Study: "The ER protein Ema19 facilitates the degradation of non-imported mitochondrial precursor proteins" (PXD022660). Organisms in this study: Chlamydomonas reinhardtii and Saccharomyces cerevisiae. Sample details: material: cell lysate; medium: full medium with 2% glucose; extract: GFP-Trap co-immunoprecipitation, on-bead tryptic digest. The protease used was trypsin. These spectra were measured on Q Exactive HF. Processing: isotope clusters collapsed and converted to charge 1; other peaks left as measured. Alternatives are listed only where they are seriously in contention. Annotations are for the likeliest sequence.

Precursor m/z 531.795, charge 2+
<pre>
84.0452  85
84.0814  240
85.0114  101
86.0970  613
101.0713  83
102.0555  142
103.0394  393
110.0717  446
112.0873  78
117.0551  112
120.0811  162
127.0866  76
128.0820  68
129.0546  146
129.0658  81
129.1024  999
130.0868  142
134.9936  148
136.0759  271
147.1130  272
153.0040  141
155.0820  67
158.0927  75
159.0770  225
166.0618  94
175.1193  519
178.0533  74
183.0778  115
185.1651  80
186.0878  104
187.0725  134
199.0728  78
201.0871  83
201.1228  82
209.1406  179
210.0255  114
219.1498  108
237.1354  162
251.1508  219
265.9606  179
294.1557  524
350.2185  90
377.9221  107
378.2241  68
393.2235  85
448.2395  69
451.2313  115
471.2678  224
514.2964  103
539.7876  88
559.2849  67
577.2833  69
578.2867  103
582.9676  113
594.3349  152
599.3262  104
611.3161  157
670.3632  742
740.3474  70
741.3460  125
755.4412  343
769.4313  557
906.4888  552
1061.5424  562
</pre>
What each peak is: 84.0452 is Imm-Q-17, 86.0970 is Imm-L/I, 101.0713 is Imm-Q, 110.0717 is Imm-H, 112.0873 is Imm-R-17, 129.1024 is a1, 158.0927 is y1-17, 175.1193 is y1, 209.1406 is HV-28 internal, 237.1354 is HV internal, 294.1557 is b2, 393.2235 is b3, 471.2678 is y4, 599.3262 is y5, 670.3632 is y6, 769.4313 is y7, 906.4888 is y8
Candidates:
1. [+43.0058]-IHVAQPQAR | 0.85
2. other | 0.15
Formula: C45H75N17O13; Calculated monoisotopic mass: 1061.5730 Da; Source protein: Nucleolar GTP-binding protein 1 (NOG1, Q02892); Position in protein: 361-369; Protein's organism: Saccharomyces cerevisiae; Observed mass: 1061.575 Da